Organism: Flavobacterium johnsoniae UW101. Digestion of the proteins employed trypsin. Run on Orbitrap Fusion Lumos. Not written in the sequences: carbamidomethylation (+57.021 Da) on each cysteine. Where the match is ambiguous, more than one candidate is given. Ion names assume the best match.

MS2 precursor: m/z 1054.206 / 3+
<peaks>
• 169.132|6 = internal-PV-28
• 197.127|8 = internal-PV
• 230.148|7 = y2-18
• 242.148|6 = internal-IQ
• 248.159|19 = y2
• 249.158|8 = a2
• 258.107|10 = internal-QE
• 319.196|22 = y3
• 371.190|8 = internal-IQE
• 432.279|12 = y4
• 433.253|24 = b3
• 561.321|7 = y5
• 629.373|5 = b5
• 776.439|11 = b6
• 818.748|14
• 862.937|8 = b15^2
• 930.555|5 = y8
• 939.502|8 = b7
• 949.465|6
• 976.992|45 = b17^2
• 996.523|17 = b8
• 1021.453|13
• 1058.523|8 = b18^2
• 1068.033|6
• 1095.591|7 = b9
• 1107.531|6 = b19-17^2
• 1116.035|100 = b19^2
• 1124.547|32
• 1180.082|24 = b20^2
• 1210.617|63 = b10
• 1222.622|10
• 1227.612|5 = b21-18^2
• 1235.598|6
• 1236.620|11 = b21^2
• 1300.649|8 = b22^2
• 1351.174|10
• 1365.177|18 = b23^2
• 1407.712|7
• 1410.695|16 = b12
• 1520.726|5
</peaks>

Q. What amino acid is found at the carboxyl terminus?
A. K, that is, lysine.

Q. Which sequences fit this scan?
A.
* LYRPVFYGVDAETGRLDYDKIQEIATK: 99%

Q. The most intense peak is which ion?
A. The peak at m/z 1116.035 is the ion b19^2, which here means the first 19 residues (LYRPVFYGVDAETGRLDYD), charge 2+.

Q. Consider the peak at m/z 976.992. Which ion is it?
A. m/z 976.992 is identified as b17^2, representing the first 17 residues (LYRPVFYGVDAETGRLD), charge 2+.

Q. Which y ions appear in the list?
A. y2, y3, y4, y5 and y8.

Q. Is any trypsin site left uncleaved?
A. Yes: after R15 and K20 (2 in all).